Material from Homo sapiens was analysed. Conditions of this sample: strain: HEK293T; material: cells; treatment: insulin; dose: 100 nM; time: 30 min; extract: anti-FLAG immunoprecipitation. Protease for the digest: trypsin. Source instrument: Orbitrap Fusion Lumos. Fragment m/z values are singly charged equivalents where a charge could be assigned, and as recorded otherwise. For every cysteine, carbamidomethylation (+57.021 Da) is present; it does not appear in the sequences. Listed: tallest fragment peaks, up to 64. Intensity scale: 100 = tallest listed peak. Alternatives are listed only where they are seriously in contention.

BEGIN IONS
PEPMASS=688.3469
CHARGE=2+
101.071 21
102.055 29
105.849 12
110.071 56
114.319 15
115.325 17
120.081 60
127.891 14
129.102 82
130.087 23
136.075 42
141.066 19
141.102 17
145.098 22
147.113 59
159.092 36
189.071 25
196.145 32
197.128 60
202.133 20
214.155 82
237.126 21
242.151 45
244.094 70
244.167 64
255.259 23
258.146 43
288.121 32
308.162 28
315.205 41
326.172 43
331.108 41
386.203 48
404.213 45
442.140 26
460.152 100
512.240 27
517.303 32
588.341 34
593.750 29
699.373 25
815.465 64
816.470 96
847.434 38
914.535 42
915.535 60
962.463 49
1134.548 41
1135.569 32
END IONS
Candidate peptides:
1. QLTADMQALEQK (99%)
Modified residues: none | Precursor mass error: -1.5 ppm | Bonds covered: 7 of 11 | Protein: KN motif and ankyrin repeat domain-containing protein 1 (KANK1, Q14678) | Neutral mass: 1374.679 Da | Residues whose order the peaks leave open: Q1-L2, T3-A4, M6-Q7, E10-Q11
Fragment assignments:
y1	147.113
y3	404.213
y4	517.303
y5	588.341
y7	847.434
y8	962.463
y10	1134.548
b2	242.151
y1-H2O	129.102
y1-NH3	130.087
y2-NH3	258.146
y3-H2O	386.203
y6-NH3	699.373
b3-NH3	326.172
b5-NH3	512.240
a1	101.071
a2	214.155
a3	315.205
internal TAD	288.121
imm E	102.055